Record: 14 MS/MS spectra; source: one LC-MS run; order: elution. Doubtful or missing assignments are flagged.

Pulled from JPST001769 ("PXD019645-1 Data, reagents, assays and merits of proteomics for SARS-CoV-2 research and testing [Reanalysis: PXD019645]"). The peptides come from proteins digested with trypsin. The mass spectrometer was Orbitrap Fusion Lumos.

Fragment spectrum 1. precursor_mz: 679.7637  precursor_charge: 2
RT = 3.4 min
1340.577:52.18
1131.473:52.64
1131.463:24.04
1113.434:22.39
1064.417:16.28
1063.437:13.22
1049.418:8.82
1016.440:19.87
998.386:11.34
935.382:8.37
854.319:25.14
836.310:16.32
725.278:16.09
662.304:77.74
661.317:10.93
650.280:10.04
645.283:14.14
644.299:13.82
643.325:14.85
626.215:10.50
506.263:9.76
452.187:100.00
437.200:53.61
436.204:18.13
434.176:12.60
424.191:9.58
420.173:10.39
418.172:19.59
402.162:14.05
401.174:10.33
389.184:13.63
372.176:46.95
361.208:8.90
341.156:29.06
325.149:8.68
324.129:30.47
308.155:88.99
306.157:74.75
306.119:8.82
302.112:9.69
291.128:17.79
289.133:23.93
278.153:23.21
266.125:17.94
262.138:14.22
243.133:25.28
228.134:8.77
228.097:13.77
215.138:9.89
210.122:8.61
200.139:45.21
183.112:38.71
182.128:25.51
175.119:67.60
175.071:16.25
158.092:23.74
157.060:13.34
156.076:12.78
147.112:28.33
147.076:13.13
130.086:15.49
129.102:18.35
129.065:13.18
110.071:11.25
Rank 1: SSADSNM[Oxidation]DDIC[Carbamidomethyl]K
Probability: 0.90
Other candidates: none found
Cleavages seen: 4 of 11
Order not shown by the fragments: A3-D4, S5-M7, D8-C11
Peak annotations:
* 147.112 = y1
* 650.280 = y5
* 998.386 = y8
* 175.071 = b2
* 129.102 = y1-H2O
* 130.086 = y1-NH3
* 289.133 = y2-H2O
* 1049.418 = y9-CH4SO
* 157.060 = b2-H2O
* 228.097 = b3-H2O
* 147.076 = a2

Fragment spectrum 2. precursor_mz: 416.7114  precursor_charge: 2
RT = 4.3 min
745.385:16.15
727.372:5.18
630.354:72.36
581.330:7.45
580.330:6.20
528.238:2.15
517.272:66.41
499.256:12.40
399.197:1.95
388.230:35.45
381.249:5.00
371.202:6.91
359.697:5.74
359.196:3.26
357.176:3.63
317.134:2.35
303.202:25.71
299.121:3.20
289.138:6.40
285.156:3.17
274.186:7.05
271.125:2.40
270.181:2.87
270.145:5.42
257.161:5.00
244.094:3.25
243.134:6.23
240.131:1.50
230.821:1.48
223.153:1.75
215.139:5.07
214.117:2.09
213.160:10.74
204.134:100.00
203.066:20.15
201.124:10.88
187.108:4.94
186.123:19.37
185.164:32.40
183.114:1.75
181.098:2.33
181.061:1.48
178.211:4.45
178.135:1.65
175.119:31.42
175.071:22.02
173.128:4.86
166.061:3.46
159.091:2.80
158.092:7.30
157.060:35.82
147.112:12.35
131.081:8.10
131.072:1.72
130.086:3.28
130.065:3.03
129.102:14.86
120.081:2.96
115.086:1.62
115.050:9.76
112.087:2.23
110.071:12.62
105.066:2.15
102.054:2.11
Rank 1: SDLENVR
Probability: 0.99
Other candidates: none found
Cleavages seen: 6 of 6
Order not shown by the fragments: none
Peak annotations:
* 175.119 = y1
* 274.186 = y2
* 388.230 = y3
* 517.272 = y4
* 630.354 = y5
* 745.385 = y6
* 203.066 = b2
* 158.092 = y1-NH3
* 257.161 = y2-NH3
* 371.202 = y3-NH3
* 499.256 = y4-H2O
* 727.372 = y6-H2O
* 175.071 = a2
* 186.123 = NV-CO internal
* 214.117 = NV internal
* 215.139 = LE-CO internal
* 243.134 = LE internal
* 244.094 = EN internal
* 357.176 = LEN internal
* 102.054 = Imm-E
* 112.087 = Imm-R-NH3

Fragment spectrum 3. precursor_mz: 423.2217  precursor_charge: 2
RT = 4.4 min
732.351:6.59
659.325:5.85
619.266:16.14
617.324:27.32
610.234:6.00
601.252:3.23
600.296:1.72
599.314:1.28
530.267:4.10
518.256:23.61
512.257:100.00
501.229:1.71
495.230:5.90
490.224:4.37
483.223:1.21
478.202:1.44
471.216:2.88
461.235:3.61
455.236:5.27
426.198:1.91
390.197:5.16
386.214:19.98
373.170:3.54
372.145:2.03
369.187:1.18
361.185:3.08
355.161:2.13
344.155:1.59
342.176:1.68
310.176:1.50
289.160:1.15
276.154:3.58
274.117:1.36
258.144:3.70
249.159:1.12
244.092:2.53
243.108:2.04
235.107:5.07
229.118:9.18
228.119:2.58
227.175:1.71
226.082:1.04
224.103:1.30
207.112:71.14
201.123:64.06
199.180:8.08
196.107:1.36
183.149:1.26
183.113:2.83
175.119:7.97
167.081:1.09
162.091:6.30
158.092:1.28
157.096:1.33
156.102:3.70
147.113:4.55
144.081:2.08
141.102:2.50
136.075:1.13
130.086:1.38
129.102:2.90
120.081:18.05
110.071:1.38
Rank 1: DIVGANEK
Probability: 0.99
Other candidates: none found
Cleavages seen: 6 of 7
Order not shown by the fragments: D1-I2
Peak annotations:
* 147.113 = y1
* 276.154 = y2
* 390.197 = y3
* 461.235 = y4
* 518.256 = y5
* 617.324 = y6
* 229.118 = b2
* 129.102 = y1-H2O
* 130.086 = y1-NH3
* 258.144 = y2-H2O
* 373.170 = y3-NH3
* 501.229 = y5-NH3
* 599.314 = y6-H2O
* 600.296 = y6-NH3
* 310.176 = b3-H2O
* 201.123 = a2
* 243.108 = GAN internal
* 342.176 = VGAN internal

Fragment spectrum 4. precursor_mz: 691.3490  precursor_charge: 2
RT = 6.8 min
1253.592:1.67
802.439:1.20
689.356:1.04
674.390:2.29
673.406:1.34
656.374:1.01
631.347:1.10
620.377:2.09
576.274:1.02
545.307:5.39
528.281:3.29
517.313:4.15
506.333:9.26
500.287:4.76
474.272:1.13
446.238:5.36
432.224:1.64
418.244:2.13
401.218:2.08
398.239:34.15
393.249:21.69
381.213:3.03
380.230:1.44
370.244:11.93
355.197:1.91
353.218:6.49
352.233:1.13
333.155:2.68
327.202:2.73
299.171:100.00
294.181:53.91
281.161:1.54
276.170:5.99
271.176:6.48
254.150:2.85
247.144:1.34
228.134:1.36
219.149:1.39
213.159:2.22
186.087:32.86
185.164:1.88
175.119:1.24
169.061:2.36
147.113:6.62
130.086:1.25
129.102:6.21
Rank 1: unknown

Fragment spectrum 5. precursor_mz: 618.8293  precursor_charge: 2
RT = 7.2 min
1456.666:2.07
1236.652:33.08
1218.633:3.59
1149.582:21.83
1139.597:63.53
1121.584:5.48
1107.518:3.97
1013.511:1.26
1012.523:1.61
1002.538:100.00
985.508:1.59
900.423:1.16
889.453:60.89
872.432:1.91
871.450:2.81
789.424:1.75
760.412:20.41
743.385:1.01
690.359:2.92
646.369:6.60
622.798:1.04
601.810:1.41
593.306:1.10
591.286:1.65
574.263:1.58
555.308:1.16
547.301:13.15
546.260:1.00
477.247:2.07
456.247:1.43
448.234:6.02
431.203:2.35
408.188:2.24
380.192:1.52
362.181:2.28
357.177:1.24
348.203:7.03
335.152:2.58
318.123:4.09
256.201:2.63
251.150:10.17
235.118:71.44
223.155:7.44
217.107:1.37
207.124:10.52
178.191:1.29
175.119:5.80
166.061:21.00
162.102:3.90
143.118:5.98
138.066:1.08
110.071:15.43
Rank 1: PHLENVVLC[Carbamidomethyl]R
Probability: 0.99
Other candidates: none found
Cleavages seen: 9 of 9
Order not shown by the fragments: none
Peak annotations:
* 175.119 = y1
* 335.152 = y2
* 448.234 = y3
* 547.301 = y4
* 646.369 = y5
* 760.412 = y6
* 889.453 = y7
* 1002.538 = y8
* 1139.597 = y9
* 235.118 = b2
* 348.203 = b3
* 477.247 = b4
* 591.286 = b5
* 690.359 = b6
* 789.424 = b7
* 318.123 = y2-NH3
* 431.203 = y3-NH3
* 743.385 = y6-NH3
* 871.450 = y7-H2O
* 872.432 = y7-NH3
* 985.508 = y8-NH3
* 1121.584 = y9-H2O
* 217.107 = b2-H2O
* 574.263 = b5-NH3
* 207.124 = a2
* 1236.652 = precursor
* 223.155 = HL-CO internal
* 251.150 = HL internal
* 357.177 = LEN internal
* 362.181 = HLE-H2O internal
* 380.192 = HLE internal
* 456.247 = LENV internal
* 110.071 = Imm-H

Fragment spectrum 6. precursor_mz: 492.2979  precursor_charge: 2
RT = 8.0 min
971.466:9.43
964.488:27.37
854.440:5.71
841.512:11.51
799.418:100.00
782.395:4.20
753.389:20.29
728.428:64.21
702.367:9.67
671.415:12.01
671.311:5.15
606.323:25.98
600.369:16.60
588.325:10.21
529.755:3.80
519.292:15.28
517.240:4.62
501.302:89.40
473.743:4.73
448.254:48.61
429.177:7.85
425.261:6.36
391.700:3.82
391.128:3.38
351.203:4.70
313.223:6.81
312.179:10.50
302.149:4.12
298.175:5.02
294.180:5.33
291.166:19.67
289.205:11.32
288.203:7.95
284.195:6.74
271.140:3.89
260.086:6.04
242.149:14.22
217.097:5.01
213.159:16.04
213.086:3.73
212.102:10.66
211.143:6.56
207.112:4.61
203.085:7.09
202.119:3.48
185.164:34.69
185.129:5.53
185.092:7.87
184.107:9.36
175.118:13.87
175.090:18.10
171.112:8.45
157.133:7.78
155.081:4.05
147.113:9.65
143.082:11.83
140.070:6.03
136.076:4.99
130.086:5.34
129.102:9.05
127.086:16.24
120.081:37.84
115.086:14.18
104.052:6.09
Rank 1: AALGAVPISGK
Probability: 0.99
Other candidates: none found
Cleavages seen: 6 of 10
Order not shown by the fragments: G4-A5, P7-I8, S9-G10
Peak annotations:
* 147.113 = y1
* 291.166 = y3
* 501.302 = y5
* 600.369 = y6
* 728.428 = y8
* 841.512 = y9
* 143.082 = b2
* 129.102 = y1-H2O
* 130.086 = y1-NH3
* 242.149 = y5-H2O 2+
* 115.086 = a2
* 298.175 = PIS internal

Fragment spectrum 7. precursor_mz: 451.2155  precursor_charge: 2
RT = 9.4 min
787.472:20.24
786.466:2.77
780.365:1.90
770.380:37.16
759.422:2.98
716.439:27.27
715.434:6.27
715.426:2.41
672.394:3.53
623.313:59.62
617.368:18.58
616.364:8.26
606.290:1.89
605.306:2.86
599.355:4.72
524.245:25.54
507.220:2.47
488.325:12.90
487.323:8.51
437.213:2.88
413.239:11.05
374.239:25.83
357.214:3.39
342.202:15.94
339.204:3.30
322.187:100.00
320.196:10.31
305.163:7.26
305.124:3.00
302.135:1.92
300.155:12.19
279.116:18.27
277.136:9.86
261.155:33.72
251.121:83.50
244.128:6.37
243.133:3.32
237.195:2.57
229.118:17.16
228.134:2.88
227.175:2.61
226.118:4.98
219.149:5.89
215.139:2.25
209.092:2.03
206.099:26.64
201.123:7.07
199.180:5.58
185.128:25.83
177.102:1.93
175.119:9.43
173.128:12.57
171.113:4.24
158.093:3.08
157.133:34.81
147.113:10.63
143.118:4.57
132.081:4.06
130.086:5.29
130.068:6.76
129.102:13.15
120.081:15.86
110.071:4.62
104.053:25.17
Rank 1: MFVSDFR
Probability: 0.99
Other candidates: none found
Cleavages seen: 6 of 6
Order not shown by the fragments: none
Peak annotations:
* 175.119 = y1
* 322.187 = y2
* 437.213 = y3
* 524.245 = y4
* 623.313 = y5
* 770.380 = y6
* 279.116 = b2
* 158.093 = y1-NH3
* 305.163 = y2-NH3
* 507.220 = y4-NH3
* 605.306 = y5-H2O
* 606.290 = y5-NH3
* 251.121 = a2
* 302.135 = VSD internal
* 104.053 = Imm-M
* 120.081 = Imm-F
Probable second peptide in the scan: LAVEILNK (2+), giving y1 147.113, b2 185.128, y2 261.155, y3 374.239, b4 413.239, y4 487.323, y5 616.364, y6 715.434, y7 786.466

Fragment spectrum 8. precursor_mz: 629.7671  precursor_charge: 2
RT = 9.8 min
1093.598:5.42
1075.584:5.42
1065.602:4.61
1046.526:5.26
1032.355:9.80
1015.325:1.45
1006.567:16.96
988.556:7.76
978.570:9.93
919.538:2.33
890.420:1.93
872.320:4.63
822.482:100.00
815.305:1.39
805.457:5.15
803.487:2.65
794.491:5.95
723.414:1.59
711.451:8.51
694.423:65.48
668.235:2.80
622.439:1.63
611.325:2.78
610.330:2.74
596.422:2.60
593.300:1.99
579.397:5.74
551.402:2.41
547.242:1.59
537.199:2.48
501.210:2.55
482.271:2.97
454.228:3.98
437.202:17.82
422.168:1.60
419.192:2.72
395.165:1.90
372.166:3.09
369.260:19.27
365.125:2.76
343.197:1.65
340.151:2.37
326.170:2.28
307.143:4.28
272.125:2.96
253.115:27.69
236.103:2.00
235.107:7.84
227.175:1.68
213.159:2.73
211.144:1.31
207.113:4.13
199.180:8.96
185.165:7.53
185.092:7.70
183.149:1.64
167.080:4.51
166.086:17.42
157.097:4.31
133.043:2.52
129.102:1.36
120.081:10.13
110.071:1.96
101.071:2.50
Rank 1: LIC[Carbamidomethyl]GFMDDC[Carbamidomethyl]K
Probability: 0.90
Other candidates: none found
Cleavages seen: 7 of 9
Order not shown by the fragments: C9-K10
Peak annotations:
* 307.143 = y2
* 422.168 = y3
* 537.199 = y4
* 668.235 = y5
* 815.305 = y6
* 872.320 = y7
* 1032.355 = y8
* 227.175 = b2
* 129.102 = y1-H2O
* 1015.325 = y8-NH3
* 199.180 = a2
* 120.081 = Imm-F
* 133.043 = Imm-C(cam)

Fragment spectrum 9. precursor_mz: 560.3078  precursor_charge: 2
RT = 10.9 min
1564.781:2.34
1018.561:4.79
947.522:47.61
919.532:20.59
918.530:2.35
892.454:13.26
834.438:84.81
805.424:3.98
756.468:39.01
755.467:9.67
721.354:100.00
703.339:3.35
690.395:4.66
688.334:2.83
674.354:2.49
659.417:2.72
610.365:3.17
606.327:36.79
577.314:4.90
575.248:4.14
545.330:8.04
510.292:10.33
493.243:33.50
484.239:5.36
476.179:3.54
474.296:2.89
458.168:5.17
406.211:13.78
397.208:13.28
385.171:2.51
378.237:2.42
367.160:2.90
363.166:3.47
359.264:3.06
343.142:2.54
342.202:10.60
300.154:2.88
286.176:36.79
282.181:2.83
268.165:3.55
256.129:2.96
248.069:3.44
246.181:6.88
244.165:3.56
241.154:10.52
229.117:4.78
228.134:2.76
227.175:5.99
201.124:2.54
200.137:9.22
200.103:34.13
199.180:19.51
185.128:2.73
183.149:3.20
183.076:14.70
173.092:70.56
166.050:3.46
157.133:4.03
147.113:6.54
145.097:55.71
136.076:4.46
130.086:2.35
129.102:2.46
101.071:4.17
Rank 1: TALLDISC[Carbamidomethyl]VK
Probability: 0.99
Other candidates: none found
Cleavages seen: 9 of 9
Order not shown by the fragments: none
Peak annotations:
* 147.113 = y1
* 246.181 = y2
* 406.211 = y3
* 493.243 = y4
* 606.327 = y5
* 721.354 = y6
* 834.438 = y7
* 947.522 = y8
* 1018.561 = y9
* 173.092 = b2
* 286.176 = b3
* 129.102 = y1-H2O
* 130.086 = y1-NH3
* 703.339 = y6-H2O
* 268.165 = b3-H2O
* 145.097 = a2
* 157.133 = AL-CO internal
* 185.128 = AL internal
* 199.180 = LL-CO internal
* 201.124 = IS internal
* 227.175 = LL internal
* 229.117 = LD internal
* 248.069 = SC[Carbamidomethyl] internal
* 342.202 = LLD internal
* 476.179 = DISC[Carbamidomethyl] internal

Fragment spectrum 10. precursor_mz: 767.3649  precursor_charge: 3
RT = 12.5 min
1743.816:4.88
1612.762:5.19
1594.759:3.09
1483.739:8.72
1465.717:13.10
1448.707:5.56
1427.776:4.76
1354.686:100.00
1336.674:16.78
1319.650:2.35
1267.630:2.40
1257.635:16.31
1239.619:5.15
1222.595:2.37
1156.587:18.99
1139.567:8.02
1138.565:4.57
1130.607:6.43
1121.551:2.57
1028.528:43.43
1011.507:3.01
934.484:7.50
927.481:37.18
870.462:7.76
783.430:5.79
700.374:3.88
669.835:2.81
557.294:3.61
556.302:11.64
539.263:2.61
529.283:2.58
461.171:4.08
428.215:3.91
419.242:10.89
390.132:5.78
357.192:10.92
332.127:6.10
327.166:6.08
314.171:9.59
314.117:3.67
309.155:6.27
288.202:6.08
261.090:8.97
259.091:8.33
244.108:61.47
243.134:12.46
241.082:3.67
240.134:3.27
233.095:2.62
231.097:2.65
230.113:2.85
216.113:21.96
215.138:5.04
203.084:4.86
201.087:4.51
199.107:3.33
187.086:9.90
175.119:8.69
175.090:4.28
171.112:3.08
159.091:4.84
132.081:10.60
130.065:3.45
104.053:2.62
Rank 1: GWLEAMEEPTQTGSNLHMLR
Probability: 0.99
Other candidates: none found
Cleavages seen: 16 of 19
Order not shown by the fragments: G1-W2, E4-A5, N15-L16
Peak annotations:
* 175.119 = y1
* 288.202 = y2
* 419.242 = y3
* 556.302 = y4
* 783.430 = y6
* 870.462 = y7
* 927.481 = y8
* 1028.528 = y9
* 1156.587 = y10
* 1257.635 = y11
* 1354.686 = y12
* 1483.739 = y13
* 1612.762 = y14
* 1743.816 = y15
* 244.108 = b2
* 357.192 = b3
* 1011.507 = y9-NH3
* 1139.567 = y10-NH3
* 1239.619 = y11-H2O
* 1336.674 = y12-H2O
* 1465.717 = y13-H2O
* 1594.759 = y14-H2O
* 539.263 = b5-H2O
* 216.113 = a2
* 171.112 = PT-CO internal
* 175.090 = AM-CO internal
* 199.107 = PT internal
* 201.087 = EA internal
* 203.084 = AM internal
* 215.138 = LE-CO internal
* 230.113 = TQ internal
* 231.097 = EE-CO internal
* 233.095 = ME-CO internal
* 241.082 = EE-H2O internal
* 243.134 = LE internal
* 259.091 = EE internal
* 261.090 = ME internal
* 309.155 = PTQ-H2O internal
* 314.117 = EAM-H2O internal
* 314.171 = LEA internal
* 327.166 = PTQ internal
* 332.127 = EAM internal
* 390.132 = MEE internal
* 428.215 = PTQT internal
* 461.171 = EAME internal
* 104.053 = Imm-M
* 159.091 = Imm-W

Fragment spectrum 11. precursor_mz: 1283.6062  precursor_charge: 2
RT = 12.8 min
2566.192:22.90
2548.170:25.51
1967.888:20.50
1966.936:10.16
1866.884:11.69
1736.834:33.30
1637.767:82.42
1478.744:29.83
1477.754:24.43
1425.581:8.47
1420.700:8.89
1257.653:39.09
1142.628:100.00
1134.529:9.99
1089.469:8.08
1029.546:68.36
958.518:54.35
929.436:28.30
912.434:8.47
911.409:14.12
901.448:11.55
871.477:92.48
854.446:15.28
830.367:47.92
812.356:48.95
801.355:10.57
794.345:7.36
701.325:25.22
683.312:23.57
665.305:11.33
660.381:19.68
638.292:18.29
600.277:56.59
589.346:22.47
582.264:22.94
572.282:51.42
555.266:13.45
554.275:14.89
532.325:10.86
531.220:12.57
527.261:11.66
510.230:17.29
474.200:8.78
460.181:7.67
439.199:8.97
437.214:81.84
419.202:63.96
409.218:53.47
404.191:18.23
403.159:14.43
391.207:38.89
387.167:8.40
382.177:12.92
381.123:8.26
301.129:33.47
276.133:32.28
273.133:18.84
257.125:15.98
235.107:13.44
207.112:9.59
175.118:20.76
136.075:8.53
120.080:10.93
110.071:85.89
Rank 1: EGLHYTEVC[Carbamidomethyl]GYDIASPNAGPLFR
Probability: 0.99
Other candidates: none found
Cleavages seen: 16 of 22
Order not shown by the fragments: E1-H4, P16-N17, P20-F22
Peak annotations:
* 175.118 = y1
* 532.325 = y4
* 589.346 = y5
* 660.381 = y6
* 871.477 = y8
* 958.518 = y9
* 1029.546 = y10
* 1142.628 = y11
* 1257.653 = y12
* 1420.700 = y13
* 1477.754 = y14
* 1637.767 = y15
* 1736.834 = y16
* 1966.936 = y18
* 437.214 = b4
* 600.277 = b5
* 701.325 = b6
* 830.367 = b7
* 929.436 = b8
* 1089.469 = b9
* 854.446 = y8-NH3
* 419.202 = b4-H2O
* 582.264 = b5-H2O
* 683.312 = b6-H2O
* 812.356 = b7-H2O
* 409.218 = a4
* 572.282 = a5
* 2566.192 = precursor
* 273.133 = HY-CO internal
* 301.129 = HY internal
* 381.123 = C[Carbamidomethyl]GY internal
* 531.220 = HYTE internal
* 110.071 = Imm-H
* 120.080 = Imm-F
* 136.075 = Imm-Y

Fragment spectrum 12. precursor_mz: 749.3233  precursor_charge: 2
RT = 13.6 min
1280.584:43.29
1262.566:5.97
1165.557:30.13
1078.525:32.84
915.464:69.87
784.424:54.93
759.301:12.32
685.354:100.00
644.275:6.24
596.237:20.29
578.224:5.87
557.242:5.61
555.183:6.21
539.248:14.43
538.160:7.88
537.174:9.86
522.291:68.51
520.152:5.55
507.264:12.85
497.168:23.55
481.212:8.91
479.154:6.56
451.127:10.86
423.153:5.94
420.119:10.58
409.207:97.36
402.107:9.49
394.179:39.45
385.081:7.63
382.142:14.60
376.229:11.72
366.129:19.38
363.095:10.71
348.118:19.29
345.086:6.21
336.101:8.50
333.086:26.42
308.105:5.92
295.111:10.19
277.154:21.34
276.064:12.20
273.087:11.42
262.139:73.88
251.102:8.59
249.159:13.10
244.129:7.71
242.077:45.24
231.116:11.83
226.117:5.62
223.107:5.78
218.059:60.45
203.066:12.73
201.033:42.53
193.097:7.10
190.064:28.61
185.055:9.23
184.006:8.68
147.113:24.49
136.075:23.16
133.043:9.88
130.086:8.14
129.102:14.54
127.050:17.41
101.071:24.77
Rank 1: GC[Carbamidomethyl]DSYMVYLFDK
Probability: 0.99
Other candidates: none found
Cleavages seen: 10 of 11
Order not shown by the fragments: G1-C2
Peak annotations:
* 147.113 = y1
* 262.139 = y2
* 409.207 = y3
* 522.291 = y4
* 685.354 = y5
* 784.424 = y6
* 915.464 = y7
* 1078.525 = y8
* 1165.557 = y9
* 1280.584 = y10
* 218.059 = b2
* 333.086 = b3
* 420.119 = b4
* 129.102 = y1-H2O
* 130.086 = y1-NH3
* 244.129 = y2-H2O
* 1262.566 = y10-H2O
* 402.107 = b4-H2O
* 190.064 = a2
* 185.055 = DS-H2O internal
* 203.066 = DS internal
* 223.107 = SY-CO internal
* 231.116 = MV internal
* 249.159 = YL-CO internal
* 251.102 = SY internal
* 276.064 = C[Carbamidomethyl]D internal
* 277.154 = YL internal
* 295.111 = YM internal
* 345.086 = C[Carbamidomethyl]DS-H2O internal
* 348.118 = DSY-H2O internal
* 363.095 = C[Carbamidomethyl]DS internal
* 366.129 = DSY internal
* 382.142 = SYM internal
* 394.179 = YMV internal
* 481.212 = SYMV internal
* 497.168 = DSYM internal
* 507.264 = MVYL internal
* 539.248 = YLFD internal
* 557.242 = YMVY internal
* 133.043 = Imm-C(cam)
* 136.075 = Imm-Y

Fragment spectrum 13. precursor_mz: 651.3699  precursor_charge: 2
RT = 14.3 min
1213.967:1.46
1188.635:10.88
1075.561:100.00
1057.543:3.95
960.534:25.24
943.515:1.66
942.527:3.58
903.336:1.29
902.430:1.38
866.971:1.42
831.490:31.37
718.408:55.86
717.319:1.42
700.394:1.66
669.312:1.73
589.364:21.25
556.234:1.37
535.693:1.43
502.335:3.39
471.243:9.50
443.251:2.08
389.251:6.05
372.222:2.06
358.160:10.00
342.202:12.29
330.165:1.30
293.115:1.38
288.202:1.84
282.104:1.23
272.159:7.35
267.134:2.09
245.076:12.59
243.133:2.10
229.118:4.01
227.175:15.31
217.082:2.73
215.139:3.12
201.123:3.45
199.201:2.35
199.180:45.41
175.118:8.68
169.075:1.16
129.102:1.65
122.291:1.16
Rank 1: LLDEIESLTLR
Probability: 0.99
Other candidates: none found
Cleavages seen: 10 of 10
Order not shown by the fragments: none
Peak annotations:
* 175.118 = y1
* 288.202 = y2
* 389.251 = y3
* 502.335 = y4
* 589.364 = y5
* 718.408 = y6
* 831.490 = y7
* 960.534 = y8
* 1075.561 = y9
* 1188.635 = y10
* 227.175 = b2
* 342.202 = b3
* 471.243 = b4
* 372.222 = y3-NH3
* 700.394 = y6-H2O
* 942.527 = y8-H2O
* 943.515 = y8-NH3
* 1057.543 = y9-H2O
* 199.180 = a2
* 443.251 = a4
* 201.123 = SL internal
* 215.139 = LT internal
* 217.082 = ES internal
* 229.118 = LD internal
* 243.133 = EI internal
* 245.076 = DE internal
* 330.165 = IES internal
* 358.160 = LDE internal

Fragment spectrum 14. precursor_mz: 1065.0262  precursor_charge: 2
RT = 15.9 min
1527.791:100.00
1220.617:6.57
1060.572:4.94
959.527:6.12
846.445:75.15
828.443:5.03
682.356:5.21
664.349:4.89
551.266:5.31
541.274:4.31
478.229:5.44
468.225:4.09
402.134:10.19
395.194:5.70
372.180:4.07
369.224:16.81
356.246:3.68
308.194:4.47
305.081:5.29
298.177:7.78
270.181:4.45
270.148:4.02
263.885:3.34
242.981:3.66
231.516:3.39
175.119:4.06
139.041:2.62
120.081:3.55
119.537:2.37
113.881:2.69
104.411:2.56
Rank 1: [Acetyl]-M[Oxidation]DPLSPPLC[Carbamidomethyl]TLPPGPEPPR
Probability: 0.99
Other candidates: none found
Cleavages seen: 9 of 18
Order not shown by the fragments: M1-D2, L4-S5, P6-L8, P12-E16
Peak annotations:
* 175.119 = y1
* 369.224 = y3
* 846.445 = y8
* 959.527 = y9
* 1060.572 = y10
* 1220.617 = y11
* 1527.791 = y14
* 305.081 = b2
* 402.134 = b3
* 828.443 = y8-H2O
* 298.177 = PLS internal
* 308.194 = PPL internal
* 468.225 = PPLC[Carbamidomethyl] internal
* 478.229 = PPGPE internal
* 682.356 = PPLC[Carbamidomethyl]TL internal